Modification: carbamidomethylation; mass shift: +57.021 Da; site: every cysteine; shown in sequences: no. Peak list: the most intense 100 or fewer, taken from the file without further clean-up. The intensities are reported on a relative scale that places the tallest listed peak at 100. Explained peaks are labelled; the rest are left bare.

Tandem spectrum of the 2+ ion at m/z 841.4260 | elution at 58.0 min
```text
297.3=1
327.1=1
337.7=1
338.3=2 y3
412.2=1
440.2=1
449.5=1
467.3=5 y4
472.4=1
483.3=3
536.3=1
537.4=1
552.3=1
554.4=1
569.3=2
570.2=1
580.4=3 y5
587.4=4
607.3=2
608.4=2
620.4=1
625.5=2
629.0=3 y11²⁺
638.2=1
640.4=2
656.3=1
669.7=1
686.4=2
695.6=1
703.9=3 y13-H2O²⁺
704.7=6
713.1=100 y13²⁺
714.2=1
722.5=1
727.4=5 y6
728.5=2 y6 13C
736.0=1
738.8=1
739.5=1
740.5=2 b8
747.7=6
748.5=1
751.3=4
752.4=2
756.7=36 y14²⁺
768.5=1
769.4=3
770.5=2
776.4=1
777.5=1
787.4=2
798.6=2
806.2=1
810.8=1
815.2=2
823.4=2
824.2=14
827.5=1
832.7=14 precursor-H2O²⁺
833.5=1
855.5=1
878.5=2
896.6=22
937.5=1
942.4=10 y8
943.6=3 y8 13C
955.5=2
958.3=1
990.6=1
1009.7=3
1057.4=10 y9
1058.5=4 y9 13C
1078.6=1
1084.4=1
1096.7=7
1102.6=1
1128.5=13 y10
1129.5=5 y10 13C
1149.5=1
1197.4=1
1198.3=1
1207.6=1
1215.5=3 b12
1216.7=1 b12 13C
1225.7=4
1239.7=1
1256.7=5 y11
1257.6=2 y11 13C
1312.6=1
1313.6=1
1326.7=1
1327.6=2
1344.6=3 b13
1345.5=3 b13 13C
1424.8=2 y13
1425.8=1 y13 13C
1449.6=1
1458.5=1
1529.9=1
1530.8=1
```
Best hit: GLSPAQADSQFLENAK[Label:13C(6)]
Probability: 99%
Elemental formula: C66[13C]6H114N20O26 | Monoisotopic mass: 1680.8414 Da | Precursor error: -2.4 ppm | Matched intensity: 61% | From protein: Band 4.1-like protein 2 (Epb41l2, O70318) | Position in protein: 377-392 | Order not shown by the fragments: G1-L2, P4-A5, S9-Q10, N14-K16

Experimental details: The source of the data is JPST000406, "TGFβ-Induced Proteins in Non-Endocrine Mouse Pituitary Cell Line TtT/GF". Organism(s): Mus musculus. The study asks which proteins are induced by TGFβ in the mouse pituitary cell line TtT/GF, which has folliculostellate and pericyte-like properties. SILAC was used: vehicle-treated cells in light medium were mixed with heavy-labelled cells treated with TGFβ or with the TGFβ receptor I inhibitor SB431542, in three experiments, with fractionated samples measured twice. The sample: strain: TtT/GF; material: cultured cells; silac mix: vehicle (light) and TGFβ (heavy); fraction: fraction 4. Protein digestion was performed with trypsin. Spectra from LTQ Orbitrap. Fragment masses are of low resolution, good to about 0.5 m/z.